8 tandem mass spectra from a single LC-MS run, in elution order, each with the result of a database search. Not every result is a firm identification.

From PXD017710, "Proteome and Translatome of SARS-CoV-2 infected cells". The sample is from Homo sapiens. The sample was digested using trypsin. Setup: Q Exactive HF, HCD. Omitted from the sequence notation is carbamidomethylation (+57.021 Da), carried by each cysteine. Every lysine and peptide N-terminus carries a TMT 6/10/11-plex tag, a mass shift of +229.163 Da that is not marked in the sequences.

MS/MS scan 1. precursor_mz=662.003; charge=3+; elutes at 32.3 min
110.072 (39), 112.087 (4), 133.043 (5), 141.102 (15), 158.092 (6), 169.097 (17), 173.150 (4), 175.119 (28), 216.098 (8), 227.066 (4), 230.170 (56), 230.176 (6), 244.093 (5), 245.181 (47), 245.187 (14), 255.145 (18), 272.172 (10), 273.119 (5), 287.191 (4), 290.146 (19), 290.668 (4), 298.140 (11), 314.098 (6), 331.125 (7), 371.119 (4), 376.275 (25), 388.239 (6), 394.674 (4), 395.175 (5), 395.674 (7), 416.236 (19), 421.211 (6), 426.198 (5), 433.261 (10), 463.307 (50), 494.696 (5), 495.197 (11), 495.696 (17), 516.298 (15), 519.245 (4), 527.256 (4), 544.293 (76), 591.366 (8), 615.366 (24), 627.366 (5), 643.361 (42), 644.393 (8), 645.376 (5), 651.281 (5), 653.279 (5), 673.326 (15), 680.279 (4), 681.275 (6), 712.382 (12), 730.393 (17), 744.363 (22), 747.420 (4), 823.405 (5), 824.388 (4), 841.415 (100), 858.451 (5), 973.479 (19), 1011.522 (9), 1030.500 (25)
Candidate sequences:
1. GEQVSQN[+0.9840]GLPAEQGSPR 98%
Elemental formula: C79[13C]4H135N24[15N]O31; Calculated mass: 1982.9860 Da; Cleavages seen: 13 of 16; Protein match: Spectrin beta chain, non-erythrocytic 1 (SPTBN1, Q01082); Position in protein: 2124-2140; Order taken from the database: E12-S15
Ion assignments:
- Imm-R-NH3, 112.087
- internal PA-CO, 141.102
- y(1)-NH3+, 158.092
- internal PA, 169.097
- y(1)+, 175.119
- internal SQ, 216.098
- whole tag, 230.170
- internal QN[+0.9840], 244.093
- y(2)-NH3+, 255.145
- y(2)+, 272.172
- internal QGS, 273.119
- b(1)+, 287.191
- internal PAE, 298.140
- internal SQN[+0.9840], 331.125
- a(2)+, 388.239
- b(2)+, 416.236
- y(8)++, 421.211
- internal PAEQ, 426.198
- a(3)+, 516.298
- b(3)+, 544.293
- a(4)+, 615.366
- b(4)+, 643.361
- y(6)+, 673.326
- b(5)-H2O+, 712.382
- b(5)+, 730.393
- y(7)+, 744.363
- y(8)-H2O+, 823.405
- y(8)-NH3+, 824.388
- y(8)+, 841.415
- b(6)+, 858.451
- b(7)+, 973.479
- y(10)+, 1011.522
- b(8)+, 1030.500

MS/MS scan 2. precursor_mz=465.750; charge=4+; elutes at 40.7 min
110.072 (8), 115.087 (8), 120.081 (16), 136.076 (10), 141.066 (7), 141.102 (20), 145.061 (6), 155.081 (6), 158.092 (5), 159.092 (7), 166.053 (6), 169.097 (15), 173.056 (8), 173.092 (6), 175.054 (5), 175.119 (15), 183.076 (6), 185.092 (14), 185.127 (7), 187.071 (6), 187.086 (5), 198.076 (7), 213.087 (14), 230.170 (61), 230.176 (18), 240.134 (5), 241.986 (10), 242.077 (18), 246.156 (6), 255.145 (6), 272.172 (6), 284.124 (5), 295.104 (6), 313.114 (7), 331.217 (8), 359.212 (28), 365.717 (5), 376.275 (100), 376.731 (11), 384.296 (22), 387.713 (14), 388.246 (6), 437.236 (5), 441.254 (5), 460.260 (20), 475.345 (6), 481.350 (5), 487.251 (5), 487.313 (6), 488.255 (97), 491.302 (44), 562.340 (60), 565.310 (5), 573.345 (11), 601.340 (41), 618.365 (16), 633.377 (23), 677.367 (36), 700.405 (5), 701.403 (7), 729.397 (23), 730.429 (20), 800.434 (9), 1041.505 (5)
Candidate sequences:
1. EELQAN[+0.9840]GSAPAADK 90%
Elemental formula: C73[13C]8H132N18[15N]2O29; Calculated mass: 1858.9678 Da; Cleavages seen: 10 of 13; Protein match: Myristoylated alanine-rich C-kinase substrate (MARCKS, P29966); Position in protein: 56-69; Order taken from the database: N6-A9
Ion assignments:
- internal AP-CO, 141.102
- internal GS, 145.061
- internal AP, 169.097
- internal N[+0.9840]G, 173.056
- internal AN[+0.9840], 187.071
- whole tag, 230.170
- internal APA, 240.134
- y(2)++, 246.156
- a(1)+, 331.217
- b(1)+, 359.212
- y(5)++, 365.717
- y(1)+, 376.275
- a(2)+, 460.260
- b(2)+, 488.255
- y(2)+, 491.302
- y(3)+, 562.340
- a(3)+, 573.345
- b(3)+, 601.340
- y(4)+, 633.377
- a(4)+, 701.403
- b(4)+, 729.397
- y(5)+, 730.429
- b(5)+, 800.434
- b(8)-H2O+, 1041.505

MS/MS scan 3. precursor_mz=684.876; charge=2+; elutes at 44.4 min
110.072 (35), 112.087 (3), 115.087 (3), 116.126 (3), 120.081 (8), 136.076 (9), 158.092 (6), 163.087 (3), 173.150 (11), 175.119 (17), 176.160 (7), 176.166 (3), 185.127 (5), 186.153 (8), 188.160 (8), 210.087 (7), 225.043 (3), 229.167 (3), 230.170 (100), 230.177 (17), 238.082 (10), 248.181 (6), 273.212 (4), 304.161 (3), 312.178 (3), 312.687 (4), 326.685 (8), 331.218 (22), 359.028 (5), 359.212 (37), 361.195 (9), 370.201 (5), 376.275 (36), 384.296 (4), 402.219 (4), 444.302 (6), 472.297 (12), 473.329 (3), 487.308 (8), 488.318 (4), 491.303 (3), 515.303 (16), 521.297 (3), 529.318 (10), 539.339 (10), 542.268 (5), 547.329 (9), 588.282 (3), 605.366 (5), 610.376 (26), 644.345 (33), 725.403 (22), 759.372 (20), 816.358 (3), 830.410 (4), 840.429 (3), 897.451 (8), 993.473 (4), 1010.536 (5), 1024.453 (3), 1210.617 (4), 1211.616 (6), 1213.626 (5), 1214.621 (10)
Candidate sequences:
1. ELGN[+0.9840]DAYK 99%
Elemental formula: C55[13C]8H99N11[15N]2O20; Calculated mass: 1367.7338 Da; Cleavages seen: 7 of 7; Protein match: Stress-induced-phosphoprotein 1 (STIP1, P31948); Position in protein: 230-237; Order taken from the database: none
Ion assignments:
- Imm-Y, 136.076
- whole tag, 230.170
- a(1)+, 331.218
- b(1)+, 359.212
- y(1)+, 376.275
- a(2)+, 444.302
- b(2)+, 472.297
- b(3)+, 529.318
- y(2)+, 539.339
- y(3)+, 610.376
- b(4)+, 644.345
- y(4)+, 725.403
- b(5)+, 759.372
- b(6)+, 830.410
- y(5)+, 840.429
- y(6)+, 897.451
- b(7)+, 993.473
- y(7)+, 1010.536

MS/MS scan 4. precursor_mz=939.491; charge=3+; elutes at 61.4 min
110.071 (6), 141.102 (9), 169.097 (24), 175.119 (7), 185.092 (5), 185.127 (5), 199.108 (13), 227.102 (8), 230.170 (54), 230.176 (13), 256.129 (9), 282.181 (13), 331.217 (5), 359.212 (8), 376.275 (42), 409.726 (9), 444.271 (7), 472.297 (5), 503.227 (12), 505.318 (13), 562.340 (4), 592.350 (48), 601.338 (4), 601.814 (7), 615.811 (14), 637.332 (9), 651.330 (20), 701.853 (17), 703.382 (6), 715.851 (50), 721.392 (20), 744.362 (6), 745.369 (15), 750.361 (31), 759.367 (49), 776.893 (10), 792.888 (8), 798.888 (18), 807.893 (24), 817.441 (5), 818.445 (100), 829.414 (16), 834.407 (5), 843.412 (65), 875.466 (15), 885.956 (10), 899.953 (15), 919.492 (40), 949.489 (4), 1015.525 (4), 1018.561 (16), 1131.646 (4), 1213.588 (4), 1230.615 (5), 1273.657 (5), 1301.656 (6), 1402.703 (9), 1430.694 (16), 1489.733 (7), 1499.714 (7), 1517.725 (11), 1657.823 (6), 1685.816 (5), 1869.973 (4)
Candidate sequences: none found

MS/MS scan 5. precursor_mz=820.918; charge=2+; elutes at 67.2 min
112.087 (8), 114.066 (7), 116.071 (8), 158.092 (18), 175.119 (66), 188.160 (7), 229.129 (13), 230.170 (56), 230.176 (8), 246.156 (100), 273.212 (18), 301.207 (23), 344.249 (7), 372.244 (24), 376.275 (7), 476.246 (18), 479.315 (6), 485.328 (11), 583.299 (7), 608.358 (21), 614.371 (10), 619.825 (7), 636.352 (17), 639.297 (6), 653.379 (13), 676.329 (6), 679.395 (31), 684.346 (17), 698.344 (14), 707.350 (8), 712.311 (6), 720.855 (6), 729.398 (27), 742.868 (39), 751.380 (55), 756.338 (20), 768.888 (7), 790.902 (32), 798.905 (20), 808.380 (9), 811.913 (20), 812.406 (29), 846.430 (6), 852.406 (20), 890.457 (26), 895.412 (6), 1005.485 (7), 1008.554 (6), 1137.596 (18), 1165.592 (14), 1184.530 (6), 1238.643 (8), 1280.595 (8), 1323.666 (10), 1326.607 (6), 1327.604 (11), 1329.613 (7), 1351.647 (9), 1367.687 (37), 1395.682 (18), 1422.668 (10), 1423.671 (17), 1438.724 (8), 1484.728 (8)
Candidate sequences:
1. AALEDTLAETEAR with a sodium ion in place of a proton (+21.982 Da); the site is not settled 90%
Protein match: Keratin, type I cytoskeletal 19 (KRT19, P08727); Position in protein: 318-330
Ion assignments:
- Imm-R-NH3, 112.087
- y(1)-NH3+, 158.092
- y(1)+, 175.119
- y(2)-NH3+, 229.129
- whole tag, 230.170
- y(2)+, 246.156
- a(1)+, 273.212
- b(1)+, 301.207
- a(2)+, 344.249
- b(2)+, 372.244
- y(4)+, 476.246
- b(3)+, 485.328
- a(4)+, 608.358
- b(4)+, 636.352
- y(6)+, 676.329
- b(5)+, 751.380
- p-H2O++, 811.913
- p-NH3++, 812.406
- y(8)+, 890.457
- y(9)+, 1005.485
- a(9)+, 1137.596
- b(9)+, 1165.592
- a(11)+, 1367.687
- b(11)+, 1395.682

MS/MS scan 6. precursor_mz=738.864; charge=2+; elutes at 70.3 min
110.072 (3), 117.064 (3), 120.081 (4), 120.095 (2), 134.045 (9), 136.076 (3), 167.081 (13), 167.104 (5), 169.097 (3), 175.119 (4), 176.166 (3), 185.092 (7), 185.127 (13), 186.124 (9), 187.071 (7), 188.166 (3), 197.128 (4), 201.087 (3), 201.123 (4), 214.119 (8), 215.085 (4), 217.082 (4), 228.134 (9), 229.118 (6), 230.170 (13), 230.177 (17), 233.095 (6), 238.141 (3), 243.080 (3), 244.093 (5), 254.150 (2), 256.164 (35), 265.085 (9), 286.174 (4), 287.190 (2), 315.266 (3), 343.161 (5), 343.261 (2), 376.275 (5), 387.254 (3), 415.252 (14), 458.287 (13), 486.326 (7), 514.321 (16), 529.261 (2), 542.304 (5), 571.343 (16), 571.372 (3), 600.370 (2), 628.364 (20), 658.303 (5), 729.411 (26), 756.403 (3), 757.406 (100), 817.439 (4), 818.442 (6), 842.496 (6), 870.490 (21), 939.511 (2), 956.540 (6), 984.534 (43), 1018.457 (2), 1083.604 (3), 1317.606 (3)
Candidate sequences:
1. GQVGGEINVEMD 99%
Elemental formula: C58[13C]4H102N15[15N]O23S; Calculated mass: 1475.7129 Da; Cleavages seen: 11 of 11; Protein match: Keratin, type I cytoskeletal 17 (KRT17, Q04695); Position in protein: 231-242; Order taken from the database: none
Ion assignments:
- y(1)+, 134.045
- internal NV-CO, 186.124
- internal GE, 187.071
- internal VE-CO, 201.123
- internal NV, 214.119
- internal QV, 228.134
- internal VE, 229.118
- whole tag, 230.170
- internal GGE, 244.093
- y(2)+, 265.085
- b(1)+, 287.190
- internal NVE, 343.161
- a(2)+, 387.254
- b(2)+, 415.252
- a(3)+, 486.326
- b(3)+, 514.321
- b(4)+, 571.343
- a(5)+, 600.370
- b(5)+, 628.364
- a(6)+, 729.411
- b(6)+, 757.406
- a(7)+, 842.496
- b(7)+, 870.490
- a(8)+, 956.540
- b(8)+, 984.534
- b(9)+, 1083.604

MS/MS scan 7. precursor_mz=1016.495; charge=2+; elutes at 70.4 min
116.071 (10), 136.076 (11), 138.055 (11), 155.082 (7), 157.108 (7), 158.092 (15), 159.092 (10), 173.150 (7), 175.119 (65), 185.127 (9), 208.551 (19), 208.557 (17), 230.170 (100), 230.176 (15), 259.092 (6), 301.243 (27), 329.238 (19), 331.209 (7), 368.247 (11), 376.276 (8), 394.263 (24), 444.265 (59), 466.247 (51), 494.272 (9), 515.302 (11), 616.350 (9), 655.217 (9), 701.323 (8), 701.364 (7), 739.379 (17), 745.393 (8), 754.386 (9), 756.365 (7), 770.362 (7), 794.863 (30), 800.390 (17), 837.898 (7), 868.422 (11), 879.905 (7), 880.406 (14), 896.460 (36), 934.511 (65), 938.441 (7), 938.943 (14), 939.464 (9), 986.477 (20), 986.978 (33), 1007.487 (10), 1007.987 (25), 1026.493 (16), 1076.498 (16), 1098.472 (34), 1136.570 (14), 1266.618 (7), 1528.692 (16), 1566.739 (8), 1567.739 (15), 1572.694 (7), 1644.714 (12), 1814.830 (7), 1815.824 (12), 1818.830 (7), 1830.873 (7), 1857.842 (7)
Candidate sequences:
1. VDATEESDLAQQYGVR plus a sodium ion in place of a proton (+21.982 Da), site not determined 90%
Protein match: Protein disulfide-isomerase (P4HB, P07237); Position in protein: 82-97
Ion assignments:
- Imm-Y, 136.076
- y(1)-H2O+, 157.108
- y(1)-NH3+, 158.092
- y(1)+, 175.119
- whole tag, 230.170
- a(1)+, 301.243
- b(1)+, 329.238
- y(3)+, 331.209
- b(2)+, 444.265
- y(4)+, 494.272
- b(3)+, 515.302
- b(4)+, 616.350
- b(5)+, 745.393
- y(14)++, 794.863
- y(8)+, 934.511
- p-H2O++, 1007.487
- p-NH3++, 1007.987
- b(8)+, 1098.472
- y(10)+, 1136.570

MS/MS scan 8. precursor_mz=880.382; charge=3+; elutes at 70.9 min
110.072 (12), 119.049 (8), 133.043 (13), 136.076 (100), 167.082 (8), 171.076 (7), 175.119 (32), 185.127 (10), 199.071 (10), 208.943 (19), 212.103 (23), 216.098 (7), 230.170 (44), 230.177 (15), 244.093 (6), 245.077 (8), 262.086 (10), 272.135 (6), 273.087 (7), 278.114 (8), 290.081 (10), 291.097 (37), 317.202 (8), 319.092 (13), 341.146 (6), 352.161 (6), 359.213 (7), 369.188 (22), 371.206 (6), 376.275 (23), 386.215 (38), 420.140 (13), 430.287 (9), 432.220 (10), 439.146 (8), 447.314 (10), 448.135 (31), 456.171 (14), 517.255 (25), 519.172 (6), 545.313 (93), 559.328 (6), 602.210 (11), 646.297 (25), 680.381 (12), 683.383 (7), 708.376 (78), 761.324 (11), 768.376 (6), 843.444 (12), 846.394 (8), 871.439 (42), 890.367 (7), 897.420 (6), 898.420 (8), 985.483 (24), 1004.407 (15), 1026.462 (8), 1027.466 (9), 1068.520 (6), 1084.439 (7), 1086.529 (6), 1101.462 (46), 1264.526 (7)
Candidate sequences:
1. SLDYYNTCEYPNEDEMPNR 99%
Elemental formula: C109[13C]4H164N27[15N]O41S2; Calculated mass: 2638.1155 Da; Cleavages seen: 16 of 18; Protein match: Serrate RNA effector molecule homolog (SRRT, Q9BXP5); Position in protein: 621-639; Order taken from the database: C8-E9, P17-N18
Ion assignments:
- Imm-C(cam), 133.043
- Imm-Y, 136.076
- y(1)+, 175.119
- internal PN, 212.103
- internal NT, 216.098
- whole tag, 230.170
- internal NE, 244.093
- internal ED, 245.077
- internal TC, 262.086
- y(2)-NH3+, 272.135
- internal YN, 278.114
- internal CE, 290.081
- b(1)+, 317.202
- internal PNE, 341.146
- y(3)-NH3+, 369.188
- y(3)+, 386.215
- b(2)+, 430.287
- internal PNED, 456.171
- y(4)+, 517.255
- b(3)+, 545.313
- y(5)+, 646.297
- a(4)+, 680.381
- b(4)+, 708.376
- y(6)+, 761.324
- a(5)+, 843.444
- b(5)+, 871.439
- y(7)+, 890.367
- b(6)+, 985.483
- y(8)+, 1004.407
- b(7)-H2O+, 1068.520
- y(9)-NH3+, 1084.439
- b(7)+, 1086.529
- y(9)+, 1101.462
- y(10)+, 1264.526